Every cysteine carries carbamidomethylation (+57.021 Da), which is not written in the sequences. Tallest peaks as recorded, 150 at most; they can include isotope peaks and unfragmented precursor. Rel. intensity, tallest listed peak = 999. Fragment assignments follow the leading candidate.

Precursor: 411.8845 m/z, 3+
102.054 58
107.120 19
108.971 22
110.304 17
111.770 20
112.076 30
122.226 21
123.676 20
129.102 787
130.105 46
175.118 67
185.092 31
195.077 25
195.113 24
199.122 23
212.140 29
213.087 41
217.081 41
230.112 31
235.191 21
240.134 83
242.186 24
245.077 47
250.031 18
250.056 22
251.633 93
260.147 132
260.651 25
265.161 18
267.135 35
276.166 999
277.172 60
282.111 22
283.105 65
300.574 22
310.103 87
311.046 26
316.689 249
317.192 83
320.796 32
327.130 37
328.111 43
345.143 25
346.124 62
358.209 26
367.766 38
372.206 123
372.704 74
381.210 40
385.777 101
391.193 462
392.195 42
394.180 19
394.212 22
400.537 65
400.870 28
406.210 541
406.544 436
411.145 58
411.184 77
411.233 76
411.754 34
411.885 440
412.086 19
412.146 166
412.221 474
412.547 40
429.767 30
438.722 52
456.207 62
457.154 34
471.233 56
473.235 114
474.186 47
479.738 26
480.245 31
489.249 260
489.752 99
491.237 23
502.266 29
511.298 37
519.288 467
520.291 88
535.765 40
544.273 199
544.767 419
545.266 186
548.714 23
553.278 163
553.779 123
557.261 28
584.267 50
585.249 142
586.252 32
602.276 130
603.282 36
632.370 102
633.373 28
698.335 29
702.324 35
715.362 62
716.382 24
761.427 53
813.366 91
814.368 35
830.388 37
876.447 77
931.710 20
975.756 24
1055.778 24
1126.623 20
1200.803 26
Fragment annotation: 276.166 -> y2; 406.210 -> precursor-NH3 3+; 412.221 -> precursor 3+ iso1; 519.288 -> y4; 391.193 -> y3; 411.885 -> precursor 3+; 406.544 -> precursor-NH3 3+ iso1; 544.767 -> y9-NH3 2+; 489.249 -> y8 2+; 316.689 -> y5 2+; 544.273 -> y9-H2O 2+; 545.266 -> y9-NH3 2+ iso1; 553.278 -> y9 2+; 585.249 -> b5-NH3; 260.147 -> y4 2+; 602.276 -> b5; 553.779 -> y9 2+ iso1; 372.206 -> y6-H2O 2+; 473.235 -> b4; 632.370 -> y5; 489.752 -> y8 2+ iso1; 251.633 -> y4-NH3 2+; 520.291 -> y4 iso1; 240.134 -> b2-NH3; 317.192 -> y5 2+ iso1; 876.447 -> y7; 372.704 -> y6-H2O 2+ iso1; 175.118 -> y1; 715.362 -> b6; 456.207 -> b4-NH3; 346.124 -> internal TDE; 277.172 -> y2 iso1; 102.054 -> imm E; 471.233 -> b8-NH3 2+; 438.722 -> y7 2+; 584.267 -> b5-H2O; 245.077 -> internal DE; 474.186 -> internal QTDE; 328.111 -> internal TDE-H2O; 392.195 -> y3 iso1; 217.081 -> internal TD; 381.210 -> y6 2+; 327.130 -> internal QTD-H2O; 603.282 -> b5 iso1; 586.252 -> b5-NH3 iso1; 480.245 -> y8-H2O 2+; 230.112 -> internal QT; 698.335 -> b6-NH3; 502.266 -> y4-NH3; 633.373 -> y5 iso1; 358.209 -> b3; 345.143 -> internal QTD; 260.651 -> y4 2+ iso1; 242.186 -> internal IK
Match: KQTDEIKDTR
Estimated probability: 0.99
Alternatives: none
Chemical formula: C50H88N16O20 | Backbone bonds with an ion: 9 of 9 | Protein match: Alpha-S1-casein (CSN1S1, P47710) | Taxon: Homo sapiens | Measured neutral mass: 1232.632 Da | Residues the ladder does not order: none

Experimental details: The biological source of the sample is Homo sapiens. Fragmented by HCD.